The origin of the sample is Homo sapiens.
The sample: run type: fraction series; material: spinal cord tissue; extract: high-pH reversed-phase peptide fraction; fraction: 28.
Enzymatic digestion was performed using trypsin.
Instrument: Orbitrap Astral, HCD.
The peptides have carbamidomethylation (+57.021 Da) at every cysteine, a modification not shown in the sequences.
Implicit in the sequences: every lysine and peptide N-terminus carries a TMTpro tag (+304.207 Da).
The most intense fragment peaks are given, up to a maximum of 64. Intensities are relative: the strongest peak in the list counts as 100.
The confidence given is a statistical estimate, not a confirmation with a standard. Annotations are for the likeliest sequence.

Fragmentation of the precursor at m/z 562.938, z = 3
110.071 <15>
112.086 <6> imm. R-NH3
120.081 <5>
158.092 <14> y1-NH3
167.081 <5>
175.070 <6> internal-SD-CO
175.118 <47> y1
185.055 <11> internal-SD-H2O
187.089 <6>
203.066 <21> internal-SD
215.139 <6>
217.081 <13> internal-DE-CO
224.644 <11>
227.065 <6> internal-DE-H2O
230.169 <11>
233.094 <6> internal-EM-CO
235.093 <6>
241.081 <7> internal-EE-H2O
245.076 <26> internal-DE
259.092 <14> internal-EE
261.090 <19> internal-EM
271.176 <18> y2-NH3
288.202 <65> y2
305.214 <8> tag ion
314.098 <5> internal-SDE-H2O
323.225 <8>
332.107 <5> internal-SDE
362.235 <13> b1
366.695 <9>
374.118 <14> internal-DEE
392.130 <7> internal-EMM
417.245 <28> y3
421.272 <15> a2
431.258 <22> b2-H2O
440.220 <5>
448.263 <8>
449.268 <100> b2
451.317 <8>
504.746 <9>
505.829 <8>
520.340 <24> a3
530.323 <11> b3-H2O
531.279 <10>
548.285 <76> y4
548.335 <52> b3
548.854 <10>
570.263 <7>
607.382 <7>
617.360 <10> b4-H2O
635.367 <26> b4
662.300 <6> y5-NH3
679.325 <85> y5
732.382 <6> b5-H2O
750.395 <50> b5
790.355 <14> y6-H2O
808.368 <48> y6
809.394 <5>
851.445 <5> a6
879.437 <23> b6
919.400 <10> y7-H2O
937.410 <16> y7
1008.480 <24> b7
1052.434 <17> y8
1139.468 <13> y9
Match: GSVSDEEMMELR
How sure: 99%
PTMs: only the fixed ones | Formula: C62[13C]7H116N16[15N]2O26S2 | Monoisotopic mass: 1685.7925 Da | Protein: Plastin-2 (LCP1, P13796) | Position in protein: 4-15 | Stretches of unproven order: none